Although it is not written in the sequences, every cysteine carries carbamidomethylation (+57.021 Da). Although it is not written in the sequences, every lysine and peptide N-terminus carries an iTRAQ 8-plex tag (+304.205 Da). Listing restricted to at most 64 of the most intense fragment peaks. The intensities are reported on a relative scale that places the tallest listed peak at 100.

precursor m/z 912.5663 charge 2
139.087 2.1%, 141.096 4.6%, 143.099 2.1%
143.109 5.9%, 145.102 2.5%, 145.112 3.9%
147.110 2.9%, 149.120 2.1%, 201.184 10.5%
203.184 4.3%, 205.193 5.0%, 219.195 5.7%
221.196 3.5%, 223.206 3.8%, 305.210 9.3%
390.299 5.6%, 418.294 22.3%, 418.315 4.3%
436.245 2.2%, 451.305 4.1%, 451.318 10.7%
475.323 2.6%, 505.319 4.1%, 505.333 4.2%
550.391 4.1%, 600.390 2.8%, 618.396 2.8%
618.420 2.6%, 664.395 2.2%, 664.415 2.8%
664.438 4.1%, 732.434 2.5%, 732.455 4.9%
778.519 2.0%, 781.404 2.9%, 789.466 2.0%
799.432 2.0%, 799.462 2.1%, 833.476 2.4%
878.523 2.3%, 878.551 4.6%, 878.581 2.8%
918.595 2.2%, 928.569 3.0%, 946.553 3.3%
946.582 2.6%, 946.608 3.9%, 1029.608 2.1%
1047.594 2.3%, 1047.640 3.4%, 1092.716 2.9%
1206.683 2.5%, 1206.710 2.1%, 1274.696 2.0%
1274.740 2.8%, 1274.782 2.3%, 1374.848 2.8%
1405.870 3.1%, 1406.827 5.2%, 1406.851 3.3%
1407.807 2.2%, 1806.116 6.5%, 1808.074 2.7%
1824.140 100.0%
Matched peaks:
y1 +K 451.32
y2 +V 550.39
y3 +N 664.44
y5 +TL 878.55
y10 1406.85
b1 +I 418.29
b2 +S 505.33
b3 +L 618.42
b4 +N 732.46
b6 +TL 946.58
b7 +T 1047.64
b9 +LN 1274.78
b6-H2O 928.57
b7-H2O 1029.61
a1 390.30
a6 918.60
parent 1824.14
Best match: ISLNTLTLNVK - 0.99
Modified residues: only the fixed ones; Precursor error: -8.8 ppm; Bonds covered: 9 of 10; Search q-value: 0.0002

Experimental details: Sampled organism(s): Felis catus. Sample conditions: time: 7 days post-infection. For digestion, trypsin was used. Spectra from TripleTOF 5600.